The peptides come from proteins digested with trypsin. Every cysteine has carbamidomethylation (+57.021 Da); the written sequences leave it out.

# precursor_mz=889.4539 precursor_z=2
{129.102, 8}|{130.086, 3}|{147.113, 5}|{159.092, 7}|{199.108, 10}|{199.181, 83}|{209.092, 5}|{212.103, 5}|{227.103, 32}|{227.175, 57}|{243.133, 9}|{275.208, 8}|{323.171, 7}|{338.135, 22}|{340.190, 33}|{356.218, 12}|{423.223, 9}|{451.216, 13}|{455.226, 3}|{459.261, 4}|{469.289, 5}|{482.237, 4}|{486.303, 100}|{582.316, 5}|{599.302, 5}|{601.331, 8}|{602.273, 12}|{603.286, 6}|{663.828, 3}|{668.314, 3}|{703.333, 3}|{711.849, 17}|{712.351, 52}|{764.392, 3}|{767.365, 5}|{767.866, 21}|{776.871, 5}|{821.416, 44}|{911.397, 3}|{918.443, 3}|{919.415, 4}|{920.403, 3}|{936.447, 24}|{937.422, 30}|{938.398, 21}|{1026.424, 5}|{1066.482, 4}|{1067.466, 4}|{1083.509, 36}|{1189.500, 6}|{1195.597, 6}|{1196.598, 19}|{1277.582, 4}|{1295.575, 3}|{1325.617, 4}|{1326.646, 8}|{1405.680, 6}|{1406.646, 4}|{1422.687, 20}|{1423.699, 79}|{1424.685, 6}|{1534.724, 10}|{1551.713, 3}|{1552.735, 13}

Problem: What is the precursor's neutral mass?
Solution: With 1.00728 as the proton mass, (m/z − 1.00728) × 2 = 1776.893 Da.

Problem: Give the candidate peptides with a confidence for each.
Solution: LIEPELFDGYDPNKK
Confidence: firm, 99%
Alternatives: nothing close

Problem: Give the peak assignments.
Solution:
* 129.102 = y1-H2O
* 130.086 = y1-NH3
* 147.113 = y1
* 199.108 = int EP-CO
* 199.181 = a2
* 209.092 = int EP-H2O
* 212.103 = int PN
* 227.103 = int EP
* 227.175 = b2
* 243.133 = int IE
* 275.208 = y2
* 356.218 = b3
* 455.226 = int DPNK
* 486.303 = y4
* 582.316 = b5
* 601.331 = y5
* 703.333 = y12-NH3++
* 711.849 = y12++
* 764.392 = y6
* 767.365 = y13-H2O++
* 767.866 = y13-NH3++
* 821.416 = y7
* 918.443 = y8-H2O
* 919.415 = y8-NH3
* 936.447 = y8
* 1066.482 = y9-NH3
* 1083.509 = y9
* 1196.598 = y10
* 1405.680 = y12-NH3
* 1422.687 = y12
* 1534.724 = y13-NH3

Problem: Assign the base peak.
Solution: The peak at m/z 486.303 is assigned to y4, which represents the last 4 residues (PNKK), charge 1+.